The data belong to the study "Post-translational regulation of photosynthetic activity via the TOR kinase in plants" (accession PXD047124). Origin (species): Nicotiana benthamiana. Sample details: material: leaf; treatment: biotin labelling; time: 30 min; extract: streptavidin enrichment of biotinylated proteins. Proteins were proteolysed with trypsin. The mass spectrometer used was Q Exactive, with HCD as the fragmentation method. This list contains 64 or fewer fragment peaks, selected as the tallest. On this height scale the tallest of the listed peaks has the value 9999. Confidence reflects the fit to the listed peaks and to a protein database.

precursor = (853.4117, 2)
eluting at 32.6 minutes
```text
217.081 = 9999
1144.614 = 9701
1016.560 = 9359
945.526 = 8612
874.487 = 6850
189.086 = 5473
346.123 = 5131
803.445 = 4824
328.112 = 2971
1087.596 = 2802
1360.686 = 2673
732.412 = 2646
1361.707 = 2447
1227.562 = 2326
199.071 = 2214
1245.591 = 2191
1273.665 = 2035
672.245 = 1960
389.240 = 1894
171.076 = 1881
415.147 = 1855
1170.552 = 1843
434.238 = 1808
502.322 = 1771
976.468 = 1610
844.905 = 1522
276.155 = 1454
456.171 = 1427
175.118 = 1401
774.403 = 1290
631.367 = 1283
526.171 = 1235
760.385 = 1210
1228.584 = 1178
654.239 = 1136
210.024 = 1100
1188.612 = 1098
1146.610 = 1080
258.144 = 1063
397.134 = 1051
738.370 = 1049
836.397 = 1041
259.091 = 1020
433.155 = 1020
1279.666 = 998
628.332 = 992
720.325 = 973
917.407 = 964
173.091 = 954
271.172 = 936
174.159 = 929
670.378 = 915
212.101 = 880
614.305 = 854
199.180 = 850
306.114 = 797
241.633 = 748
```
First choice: SEESEGAAAAATELIEK (confidence 0.99)
PTMs: none | Calculated mass: 1704.8054 Da | Intensity explained: 70%
Assignments: 276.155 [y2], 389.240 [y3], 502.322 [y4], 631.367 [y5], 732.412 [y6], 803.445 [y7], 874.487 [y8], 945.526 [y9], 1016.560 [y10], 1087.596 [y11], 1144.614 [y12], 1273.665 [y13], 1360.686 [y14], 217.081 [b2], 346.123 [b3], 433.155 [b4], 258.144 [y2-18], 628.332 [y13-18^2+], 199.071 [b2-18], 328.112 [b3-18], 415.147 [b4-18], 672.245 [b7-18], 189.086 [a2], 844.905 [precursor-17^2+], 173.091 [int. AT], 259.091 [int. EE]